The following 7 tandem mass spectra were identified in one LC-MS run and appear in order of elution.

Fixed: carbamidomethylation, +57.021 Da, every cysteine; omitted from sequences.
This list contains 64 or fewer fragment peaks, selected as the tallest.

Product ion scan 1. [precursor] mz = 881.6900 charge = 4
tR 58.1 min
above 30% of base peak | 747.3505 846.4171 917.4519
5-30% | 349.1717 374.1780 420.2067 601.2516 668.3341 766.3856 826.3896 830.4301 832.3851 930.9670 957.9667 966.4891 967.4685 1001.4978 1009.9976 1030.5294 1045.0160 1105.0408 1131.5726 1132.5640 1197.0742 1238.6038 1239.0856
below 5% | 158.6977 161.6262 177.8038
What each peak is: {"y3 +SDK": 349.1717, "y4 +A": 420.2067, "y7 +PTE": 747.3505, "y7++": 374.1780, "y8 +V": 846.4171, "y9 +A": 917.4519, "y10 +L": 1030.5294, "y11 +T": 1131.5726, "b14++": 830.4301, "b17++ +GSG": 930.9670, "b18++ +A": 966.4891, "b19++ +S": 1009.9976, "b22++ +STG": 1132.5640, "b23++ +E": 1197.0742, "b18-NH3++": 957.9667, "b19-NH3++": 1001.4978, "b20-NH3++": 1045.0160, "b24-H2O++": 1238.6038, "b24-NH3++": 1239.0856}
Hits:
1. EWKPKPVVNHNTTQGSGASSTGETLAVPTEASDK (0.90)
Mods: none; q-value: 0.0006

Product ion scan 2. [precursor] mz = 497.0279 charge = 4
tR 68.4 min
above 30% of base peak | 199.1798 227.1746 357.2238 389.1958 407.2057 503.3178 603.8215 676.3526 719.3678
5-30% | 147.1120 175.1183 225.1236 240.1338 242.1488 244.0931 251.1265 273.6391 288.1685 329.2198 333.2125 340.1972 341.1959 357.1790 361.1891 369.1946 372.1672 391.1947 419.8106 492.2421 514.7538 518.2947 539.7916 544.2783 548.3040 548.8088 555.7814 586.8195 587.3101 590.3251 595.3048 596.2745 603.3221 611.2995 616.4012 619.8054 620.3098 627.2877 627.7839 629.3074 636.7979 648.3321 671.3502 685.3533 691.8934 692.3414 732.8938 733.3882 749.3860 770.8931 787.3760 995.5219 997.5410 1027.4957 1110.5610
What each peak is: {"y1 +K": 147.1120, "y3 +SV": 333.2125, "y5 +GI": 503.3178, "y6 +I": 616.4012, "y9++ +QQY": 518.2947, "y10++ +H": 586.8195, "y12++ +PL": 691.8934, "b3 +SYR": 407.2057, "b5 +PV": 603.3221, "b9++": 539.7916, "b10++ +Q": 603.8215, "b11++ +Y": 685.3533, "b3-H2O": 389.1958, "b10-NH3++": 595.3048, "b11-H2O++": 676.3526, "b12-H2O++": 732.8938, "b12-NH3++": 733.3882}
Hits:
1. SYRPVPLHQQYIGISVK (0.99)
Mods: none; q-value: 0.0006

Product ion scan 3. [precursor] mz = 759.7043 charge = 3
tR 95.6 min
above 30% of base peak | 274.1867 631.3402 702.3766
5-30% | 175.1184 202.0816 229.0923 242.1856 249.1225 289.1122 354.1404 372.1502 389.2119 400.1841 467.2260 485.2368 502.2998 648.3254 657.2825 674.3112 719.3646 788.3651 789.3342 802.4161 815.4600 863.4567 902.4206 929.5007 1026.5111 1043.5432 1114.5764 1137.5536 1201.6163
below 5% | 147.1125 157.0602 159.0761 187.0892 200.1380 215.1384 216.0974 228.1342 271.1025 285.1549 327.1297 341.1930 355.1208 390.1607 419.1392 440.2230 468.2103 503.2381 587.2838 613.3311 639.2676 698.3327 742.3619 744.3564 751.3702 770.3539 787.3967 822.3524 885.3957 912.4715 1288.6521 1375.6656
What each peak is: {"y1 +R": 175.1184, "y2 +V": 274.1867, "y3 +D": 389.2119, "y4 +L": 502.2998, "y5 +E": 631.3402, "y6 +A": 702.3766, "y7 +L": 815.4600, "y8 +N": 929.5007, "y9 +N": 1043.5432, "y10 +A": 1114.5764, "y11 +S": 1201.6163, "y12 +S": 1288.6521, "y13 +S": 1375.6656, "b2 +SN": 202.0816, "b3 +S": 289.1122, "b4 +T": 390.1607, "b5 +L": 503.2381, "b7 +NG": 674.3112, "b8 +L": 787.3967, "b9 +D": 902.4206, "y5-H2O": 613.3311, "y8-NH3": 912.4715, "y9-NH3": 1026.5111, "b3-H2O": 271.1025, "b4-H2O": 372.1502, "b5-H2O": 485.2368, "b7-NH3": 657.2825, "b9-NH3": 885.3957, "int SA": 159.0761, "int LN-CO": 200.1380, "int TL": 215.1384, "int LN": 228.1342, "int NN": 229.0923, "int LNG": 285.1549, "int NGLD": 400.1841}
Hits:
1. SNSTLNGLDSSSANNLAELDVR (0.99)
Mods: none; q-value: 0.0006

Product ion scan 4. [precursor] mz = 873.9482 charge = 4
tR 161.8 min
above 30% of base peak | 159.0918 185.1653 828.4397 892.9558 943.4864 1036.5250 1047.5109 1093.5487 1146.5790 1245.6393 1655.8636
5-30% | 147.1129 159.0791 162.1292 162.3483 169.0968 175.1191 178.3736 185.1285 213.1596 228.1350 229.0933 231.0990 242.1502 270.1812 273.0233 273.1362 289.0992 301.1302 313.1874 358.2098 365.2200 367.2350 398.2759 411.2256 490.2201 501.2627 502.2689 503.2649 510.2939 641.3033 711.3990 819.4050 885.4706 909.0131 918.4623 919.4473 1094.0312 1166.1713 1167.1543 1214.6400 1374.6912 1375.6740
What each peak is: {"y1 +K": 147.1129, "y4 +PCV": 503.2649, "y6 +CR": 819.4050, "y7 +V": 918.4623, "y8 +E": 1047.5109, "y9 +V": 1146.5790, "y10 +V": 1245.6393, "y11 +E": 1374.6912, "y14 +PAL": 1655.8636, "y14++": 828.4397, "y15++ +E": 892.9558, "y16++ +T": 943.4864, "y17++ +W": 1036.5250, "y18++ +N": 1093.5487, "b2 +VI": 213.1596, "b3 +G": 270.1812, "b10-H2O": 885.4706, "a2": 185.1653, "int PA": 169.0968, "int AL": 185.1285, "int LN": 228.1350, "int TE": 231.0990, "int IGA": 242.1502, "int NW-CO": 273.1362, "int NW": 301.1302, "int GALA": 313.1874, "int EPAL": 411.2256, "int PALEV": 510.2939, "imm. W": 159.0918}
Hits:
1. VIGALAYGTGYGALNWTEPALEVVEVCRPCVK (0.90)
Mods: only the fixed ones; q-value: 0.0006

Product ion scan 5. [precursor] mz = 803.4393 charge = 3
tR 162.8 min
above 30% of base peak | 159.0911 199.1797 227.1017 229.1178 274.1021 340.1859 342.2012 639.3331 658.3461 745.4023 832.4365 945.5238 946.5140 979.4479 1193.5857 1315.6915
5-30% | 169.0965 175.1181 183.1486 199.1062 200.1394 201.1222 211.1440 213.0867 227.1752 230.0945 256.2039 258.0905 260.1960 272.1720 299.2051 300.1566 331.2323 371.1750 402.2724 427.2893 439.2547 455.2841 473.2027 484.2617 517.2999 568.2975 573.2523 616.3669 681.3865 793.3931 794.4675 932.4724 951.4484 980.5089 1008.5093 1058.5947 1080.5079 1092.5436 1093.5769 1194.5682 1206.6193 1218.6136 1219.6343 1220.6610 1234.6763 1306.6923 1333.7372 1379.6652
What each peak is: {"y2 +LK": 260.1960, "y3 +A": 331.2323, "y4 +A": 402.2724, "y5 +D": 517.2999, "y6 +V": 616.3669, "y7 +E": 745.4023, "y8 +S": 832.4365, "y9 +L": 945.5238, "y10 +I": 1058.5947, "y12 +PC": 1315.6915, "y12++": 658.3461, "b2 +ID": 229.1178, "b3 +L": 342.2012, "b4 +L": 455.2841, "b6 +PE": 681.3865, "b7 +I": 794.4675, "a2": 201.1222, "a4": 427.2893, "int VEA": 300.1566, "int LPE": 340.1859, "int PCI": 371.1750, "int DLLP": 439.2547, "int PEIVE": 568.2975, "int PEIVEA": 639.3331}
Hits:
1. IDLLPEIVEAPCILSEVDAALK (0.99)
Mods: only the fixed ones; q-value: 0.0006

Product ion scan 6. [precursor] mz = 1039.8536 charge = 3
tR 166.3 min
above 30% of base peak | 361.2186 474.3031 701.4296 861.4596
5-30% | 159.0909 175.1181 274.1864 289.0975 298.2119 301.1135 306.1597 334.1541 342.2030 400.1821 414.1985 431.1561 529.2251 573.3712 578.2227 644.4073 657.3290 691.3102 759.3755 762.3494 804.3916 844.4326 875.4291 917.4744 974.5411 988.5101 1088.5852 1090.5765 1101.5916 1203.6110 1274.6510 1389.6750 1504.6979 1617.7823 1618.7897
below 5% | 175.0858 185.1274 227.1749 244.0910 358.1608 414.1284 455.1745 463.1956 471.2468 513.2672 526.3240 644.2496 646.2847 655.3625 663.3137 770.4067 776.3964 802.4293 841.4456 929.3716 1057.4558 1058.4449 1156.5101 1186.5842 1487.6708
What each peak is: {"y1 +R": 175.1181, "y2 +V": 274.1864, "y3 +S": 361.2186, "y4 +L": 474.3031, "y5 +V": 573.3712, "y6 +A": 644.4073, "y7 +G": 701.4296, "y8 +C": 861.4596, "y9 +I": 974.5411, "y10 +N": 1088.5852, "y11 +D": 1203.6110, "y12 +A": 1274.6510, "y13 +D": 1389.6750, "y14 +D": 1504.6979, "y15 +L": 1617.7823, "b2 +FW": 334.1541, "b3 +E": 463.1956, "b4 +D": 578.2227, "b5 +L": 691.3102, "b6 +L": 804.3916, "b7 +L": 917.4744, "b8 +A": 988.5101, "b9 +L": 1101.5916, "y8-NH3": 844.4326, "y11-NH3": 1186.5842, "y14-NH3": 1487.6708, "a2": 306.1597, "a5": 663.3137, "a6": 776.3964, "int LA": 185.1274, "int LL": 227.1749, "int DQ": 244.0910, "int CGA": 289.0975, "int LLA": 298.2119, "int GDQ": 301.1135, "int DLL": 342.2030, "int EDL": 358.1608, "int VGDQ": 400.1821, "int GDQL": 414.1985, "int WED": 431.1561, "int EDLL": 471.2468, "imm. W": 159.0909, "y15 13C": 1618.7897}
Hits:
1. FWEDLLLALVGDQLDDADNICGAVLSVR (0.99)
Mods: only the fixed ones; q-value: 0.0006

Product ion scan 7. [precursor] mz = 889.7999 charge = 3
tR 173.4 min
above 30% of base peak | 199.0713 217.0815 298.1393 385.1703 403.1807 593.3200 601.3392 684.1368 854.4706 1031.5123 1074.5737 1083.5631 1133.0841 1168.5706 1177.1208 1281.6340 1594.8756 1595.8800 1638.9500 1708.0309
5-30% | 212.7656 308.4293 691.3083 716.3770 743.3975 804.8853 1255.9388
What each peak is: {"y5": 601.3392, "y6 +D": 716.3770, "y9 +SVE": 1031.5123, "y10 +H": 1168.5706, "y11 +I": 1281.6340, "y14 +SLL": 1594.8756, "y15++ +L": 854.4706, "y19++": 1083.5631, "b2 +DT": 217.0815, "b4 +VS": 403.1807, "y19-H2O++": 1074.5737, "b2-H2O": 199.0713, "b3-H2O": 298.1393, "b4-H2O": 385.1703, "y14 13C": 1595.8800}
Hits:
1. DTVSVSEEILSLLIHSVEDIAQNR (0.90)
Mods: none; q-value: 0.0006

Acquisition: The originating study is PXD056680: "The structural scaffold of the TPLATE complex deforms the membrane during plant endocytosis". The specimen is from Arabidopsis thaliana. Enzyme: trypsin.